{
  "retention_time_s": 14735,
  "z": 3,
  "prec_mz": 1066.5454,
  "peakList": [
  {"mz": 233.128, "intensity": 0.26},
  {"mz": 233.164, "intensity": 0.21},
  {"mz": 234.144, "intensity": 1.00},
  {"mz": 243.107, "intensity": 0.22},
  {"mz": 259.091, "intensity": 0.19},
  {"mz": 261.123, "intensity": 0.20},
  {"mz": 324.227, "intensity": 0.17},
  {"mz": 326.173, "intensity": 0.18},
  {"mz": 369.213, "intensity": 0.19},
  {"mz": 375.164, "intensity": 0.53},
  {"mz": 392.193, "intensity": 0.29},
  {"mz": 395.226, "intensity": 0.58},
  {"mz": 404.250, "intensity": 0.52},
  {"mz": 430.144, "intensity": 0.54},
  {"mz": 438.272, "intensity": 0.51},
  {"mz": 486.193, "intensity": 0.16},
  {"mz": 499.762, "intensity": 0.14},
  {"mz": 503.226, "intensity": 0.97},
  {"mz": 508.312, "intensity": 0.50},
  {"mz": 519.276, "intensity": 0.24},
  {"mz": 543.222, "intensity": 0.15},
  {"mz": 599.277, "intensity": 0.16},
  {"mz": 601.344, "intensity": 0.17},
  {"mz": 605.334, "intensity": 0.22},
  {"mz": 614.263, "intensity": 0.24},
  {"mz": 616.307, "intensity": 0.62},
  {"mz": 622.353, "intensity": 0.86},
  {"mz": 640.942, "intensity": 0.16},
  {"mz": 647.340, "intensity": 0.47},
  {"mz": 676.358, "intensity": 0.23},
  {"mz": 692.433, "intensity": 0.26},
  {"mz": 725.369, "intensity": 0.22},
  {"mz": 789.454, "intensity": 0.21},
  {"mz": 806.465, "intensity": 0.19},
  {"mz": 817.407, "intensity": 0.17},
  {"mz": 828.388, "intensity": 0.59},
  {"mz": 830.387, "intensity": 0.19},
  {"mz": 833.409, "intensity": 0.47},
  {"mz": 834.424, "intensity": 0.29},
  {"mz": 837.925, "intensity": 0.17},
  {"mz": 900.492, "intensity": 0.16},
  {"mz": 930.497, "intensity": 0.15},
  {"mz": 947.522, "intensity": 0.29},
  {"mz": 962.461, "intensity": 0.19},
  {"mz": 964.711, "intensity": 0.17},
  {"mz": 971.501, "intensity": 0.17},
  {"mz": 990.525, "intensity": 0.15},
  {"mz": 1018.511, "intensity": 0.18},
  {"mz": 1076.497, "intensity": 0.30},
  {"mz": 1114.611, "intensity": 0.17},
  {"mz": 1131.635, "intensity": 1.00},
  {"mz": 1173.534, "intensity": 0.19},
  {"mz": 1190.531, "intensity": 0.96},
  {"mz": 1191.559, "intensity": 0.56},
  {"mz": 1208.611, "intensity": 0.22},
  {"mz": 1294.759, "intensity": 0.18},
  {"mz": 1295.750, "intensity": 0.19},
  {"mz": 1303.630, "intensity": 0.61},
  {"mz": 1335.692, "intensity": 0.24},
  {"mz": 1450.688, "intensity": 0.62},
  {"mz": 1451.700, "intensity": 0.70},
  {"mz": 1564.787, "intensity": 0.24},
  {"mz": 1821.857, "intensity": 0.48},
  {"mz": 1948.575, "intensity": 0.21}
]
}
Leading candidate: ALPSPILNPDIPYNQLFINNEWQDAVSK at M+1 (65%) / ALPSPILNPDIPYN[+0.9840]QLFINNEWQDAVSK (15%) / ALPSPILNPDIPYNQ[+0.9840]LFINNEWQDAVSK (10%)
Protein match: Aldehyde dehydrogenase X, mitochondrial (ALDH1B1, P30837)
Residues: 24-51
Species: Homo sapiens
Neutral mass: 3196.614 Da (M+1 peak)
Matched peaks for the first candidate:
- y_2, 234.144
- y_4, 404.250
- y_5, 519.276
- y_6, 647.340
- y_7, 833.409
- y_8, 962.461
- y_9, 1076.497
- y_10, 1190.531
- y_11, 1303.630
- y_12, 1450.688
- b_4, 369.213
- b_7, 692.433
- b_8, 806.465
- b_11, 1131.635
- b_8-NH3, 789.454
- b_11-NH3, 1114.611
- int. PIL, 324.227
- int. PDI, 326.173
- int. PYN, 375.164
- int. LPSP, 395.226
- int. PILN, 438.272
- int. PYNQ, 503.226
- int. PSPIL, 508.312
- int. PYNQL, 616.307
- int. PSPILN, 622.353
- y_12 13C, 1451.700

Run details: Organism of origin: Homo sapiens. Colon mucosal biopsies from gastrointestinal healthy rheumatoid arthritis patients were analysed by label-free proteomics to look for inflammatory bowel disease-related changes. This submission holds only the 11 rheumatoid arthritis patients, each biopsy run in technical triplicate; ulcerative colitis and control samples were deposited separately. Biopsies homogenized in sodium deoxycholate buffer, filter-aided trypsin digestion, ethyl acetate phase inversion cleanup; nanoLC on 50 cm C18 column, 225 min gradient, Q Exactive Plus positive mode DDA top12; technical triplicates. Experimental condition: material: colon mucosa biopsy; clinical group: rheumatoid arthritis, gastrointestinal healthy; method: label-free LC-MS/MS, Q Exactive Plus, positive DDA. Tandem mass spectra were obtained by HCD.